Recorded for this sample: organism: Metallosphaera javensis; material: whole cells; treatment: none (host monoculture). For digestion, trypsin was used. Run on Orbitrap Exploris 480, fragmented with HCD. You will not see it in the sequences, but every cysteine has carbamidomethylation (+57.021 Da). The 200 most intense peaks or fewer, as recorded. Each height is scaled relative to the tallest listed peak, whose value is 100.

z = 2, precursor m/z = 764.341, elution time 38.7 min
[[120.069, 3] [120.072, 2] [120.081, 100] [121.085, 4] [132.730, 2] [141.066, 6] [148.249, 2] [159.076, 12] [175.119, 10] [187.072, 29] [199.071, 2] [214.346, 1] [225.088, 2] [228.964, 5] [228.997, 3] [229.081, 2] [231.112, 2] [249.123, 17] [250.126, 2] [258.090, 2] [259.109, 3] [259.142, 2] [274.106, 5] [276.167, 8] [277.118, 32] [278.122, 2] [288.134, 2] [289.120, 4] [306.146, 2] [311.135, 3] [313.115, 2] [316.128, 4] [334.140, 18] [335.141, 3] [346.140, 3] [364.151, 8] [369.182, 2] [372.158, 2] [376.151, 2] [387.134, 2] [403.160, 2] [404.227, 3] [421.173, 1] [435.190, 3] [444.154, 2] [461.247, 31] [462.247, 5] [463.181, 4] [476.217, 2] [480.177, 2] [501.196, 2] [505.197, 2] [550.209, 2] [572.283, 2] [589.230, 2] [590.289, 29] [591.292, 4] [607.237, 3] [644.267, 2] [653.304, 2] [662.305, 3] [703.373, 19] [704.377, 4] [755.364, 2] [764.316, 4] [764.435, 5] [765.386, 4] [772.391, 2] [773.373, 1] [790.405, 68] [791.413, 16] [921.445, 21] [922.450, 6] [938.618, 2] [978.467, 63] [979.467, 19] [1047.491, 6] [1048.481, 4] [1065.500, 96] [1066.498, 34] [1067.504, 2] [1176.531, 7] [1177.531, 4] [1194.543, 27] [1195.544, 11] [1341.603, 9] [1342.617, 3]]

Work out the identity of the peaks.
y1 +R = 175.119 | y2 +T = 276.167 | y3 +Q = 404.227 | y4 +G = 461.247 | y5 +E = 590.289 | y6 +L = 703.373 | y7 +S = 790.405 | y8 +M = 921.445 | y9 +G = 978.467 | y10 +S = 1065.500 | y11 +E = 1194.543 | y12 +F = 1341.603 | b2 +GE = 187.072 | b3 +F = 334.140 | b4 +E = 463.181 | b5 +S = 550.209 | b6 +G = 607.237 | y2-NH3 = 259.142 | y5-H2O = 572.283 | y7-H2O = 772.391 | y7-NH3 = 773.373 | y10-H2O = 1047.491 | y10-NH3 = 1048.481 | y11-H2O = 1176.531 | y12-H2O²⁺ = 662.305 | b3-H2O = 316.128 | b6-H2O = 589.230 | a2 = 159.076 | a3 = 306.146 | a4 = 435.190 | internal-EF-CO = 249.123 | internal-EF-H2O = 259.109 | internal-ESG = 274.106 | internal-EF = 277.118 | internal-FES-H2O = 346.140 | internal-FES = 364.151 | internal-FESG = 421.173 | imm. F = 120.081 | imm. F iso1 = 121.085 | internal-EF-CO iso1 = 250.126 | internal-EF iso1 = 278.122 | b3 iso1 = 335.141 | y4 iso1 = 462.247 | y5 iso1 = 591.292 | y6 iso1 = 704.377 | y7 iso1 = 791.413 | y8 iso1 = 922.450 | y9 iso1 = 979.467 | y10 iso1 = 1066.498 | y10 iso2 = 1067.504 | y11-H2O iso1 = 1177.531 | y11 iso1 = 1195.544 | y12 iso1 = 1342.617

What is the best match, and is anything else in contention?
GEFESGMSLEGQTR
Estimated confidence: 99%

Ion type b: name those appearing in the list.
b2, b3, b4, b5 and b6.